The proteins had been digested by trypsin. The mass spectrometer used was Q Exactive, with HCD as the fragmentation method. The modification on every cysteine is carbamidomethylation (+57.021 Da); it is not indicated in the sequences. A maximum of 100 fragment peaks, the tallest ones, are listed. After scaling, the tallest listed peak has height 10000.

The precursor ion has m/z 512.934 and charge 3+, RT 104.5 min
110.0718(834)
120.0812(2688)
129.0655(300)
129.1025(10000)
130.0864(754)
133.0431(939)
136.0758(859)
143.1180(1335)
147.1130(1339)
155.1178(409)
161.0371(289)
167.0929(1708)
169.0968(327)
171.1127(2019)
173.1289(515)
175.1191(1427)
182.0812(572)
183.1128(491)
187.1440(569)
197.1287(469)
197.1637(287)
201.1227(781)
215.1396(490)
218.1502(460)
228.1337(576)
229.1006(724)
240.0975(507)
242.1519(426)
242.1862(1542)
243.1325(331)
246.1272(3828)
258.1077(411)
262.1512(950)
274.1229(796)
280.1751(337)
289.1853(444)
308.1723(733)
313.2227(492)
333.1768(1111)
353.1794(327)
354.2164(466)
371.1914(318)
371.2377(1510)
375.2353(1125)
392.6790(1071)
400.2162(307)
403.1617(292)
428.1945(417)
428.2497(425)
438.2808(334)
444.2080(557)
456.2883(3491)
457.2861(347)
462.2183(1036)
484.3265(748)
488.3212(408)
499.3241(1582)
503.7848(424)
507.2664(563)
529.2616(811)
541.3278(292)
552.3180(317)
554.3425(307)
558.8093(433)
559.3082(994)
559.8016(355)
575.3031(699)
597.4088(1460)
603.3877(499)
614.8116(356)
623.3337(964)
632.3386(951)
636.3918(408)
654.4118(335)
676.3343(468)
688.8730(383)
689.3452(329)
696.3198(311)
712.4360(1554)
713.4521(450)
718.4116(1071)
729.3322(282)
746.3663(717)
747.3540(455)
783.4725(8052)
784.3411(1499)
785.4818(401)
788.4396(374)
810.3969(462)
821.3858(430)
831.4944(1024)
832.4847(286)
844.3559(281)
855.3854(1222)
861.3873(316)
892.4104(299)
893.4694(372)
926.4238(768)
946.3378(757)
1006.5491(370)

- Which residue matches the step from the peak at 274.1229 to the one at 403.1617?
  The gap equals 129.0388 and corresponds to glutamate (E), which has a residue mass of 129.0426.

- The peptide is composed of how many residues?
  13 amino acid residues.

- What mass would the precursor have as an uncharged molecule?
  Applying (m/z − 1.00728) × 3 yields 1535.780 Da.

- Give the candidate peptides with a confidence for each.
  CLEQLEQHPLAAK
Match confidence: 0.99

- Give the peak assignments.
  y1	147.1130
y2	218.1502
y3	289.1853
y5	499.3241
y6	636.3918
y8	893.4694
y9	1006.5491
y9^2+	503.7848
y11^2+	632.3386
y12^2+	688.8730
b2	274.1229
b3	403.1617
y1-H2O	129.1025
y1-NH3	130.0864
y2-NH3	201.1227
y10-H2O^2+	558.8093
y10-NH3^2+	559.3082
y11-H2O^2+	623.3337
a1	133.0431
a2	246.1272
precursor-NH3^3+	507.2664
H immonium	110.0718

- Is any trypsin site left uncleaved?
  It has none.

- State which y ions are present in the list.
  y1, y2, y3, y5, y6, y8, y9, y11 and y12.

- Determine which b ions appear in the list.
  b2 and b3.

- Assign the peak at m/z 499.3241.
  The peak at m/z 499.3241 is assigned to y5, which represents the last 5 residues (PLAAK), charge 1+.